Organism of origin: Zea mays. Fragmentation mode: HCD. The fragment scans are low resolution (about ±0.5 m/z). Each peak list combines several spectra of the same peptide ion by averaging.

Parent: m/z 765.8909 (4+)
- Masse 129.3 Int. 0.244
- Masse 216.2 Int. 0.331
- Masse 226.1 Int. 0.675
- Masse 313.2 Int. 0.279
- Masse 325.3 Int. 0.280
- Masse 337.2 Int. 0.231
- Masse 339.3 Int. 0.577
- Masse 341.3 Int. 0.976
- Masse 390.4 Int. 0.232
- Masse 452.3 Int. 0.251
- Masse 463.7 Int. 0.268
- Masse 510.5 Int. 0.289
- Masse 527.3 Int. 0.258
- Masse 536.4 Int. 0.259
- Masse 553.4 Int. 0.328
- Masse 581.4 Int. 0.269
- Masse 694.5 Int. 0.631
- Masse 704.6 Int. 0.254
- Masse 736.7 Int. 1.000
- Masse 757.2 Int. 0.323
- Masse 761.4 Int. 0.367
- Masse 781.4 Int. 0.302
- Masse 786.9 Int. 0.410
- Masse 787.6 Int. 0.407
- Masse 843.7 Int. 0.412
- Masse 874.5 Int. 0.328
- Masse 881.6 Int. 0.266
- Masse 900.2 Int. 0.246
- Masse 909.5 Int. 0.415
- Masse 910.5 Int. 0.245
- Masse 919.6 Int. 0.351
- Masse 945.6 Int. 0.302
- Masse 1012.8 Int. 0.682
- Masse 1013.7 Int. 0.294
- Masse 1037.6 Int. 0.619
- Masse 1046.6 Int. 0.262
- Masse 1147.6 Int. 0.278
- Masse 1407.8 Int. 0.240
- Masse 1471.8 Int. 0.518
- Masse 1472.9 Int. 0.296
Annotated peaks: y13^2 = 736.7 | y18^2 = 1012.8 | b6 = 694.5 | b9 = 1037.6 | y13 = 1471.8 | b8 = 909.5 | y15^2 = 843.7 | y14^2 = 786.9 | y6 = 761.4 | y7 = 874.5 | a5 = 553.4 | b7 = 781.4 | y8 = 945.6 | y13 iso1 = 1472.9 | b4 or b9-H2O^2 = 510.5 | y10 = 1147.6 | b5 = 581.4 | a8 = 881.6 | y9 = 1046.6 | y4 = 527.3 | y16^2 = 900.2 | b8 iso1 = 910.5 | y1-H2O = 129.3 | y3 = 390.4
Best hit: KHEDAISQQPQLLTPVQTTALSM(ox)HNEK
Match probability: 99%
Mods: oxidation on M23
Explained intensity: 61%
Order not fixed by the main ion series: K1-A5, P10-Q11, P15-Q17, S22-M23, N25-K27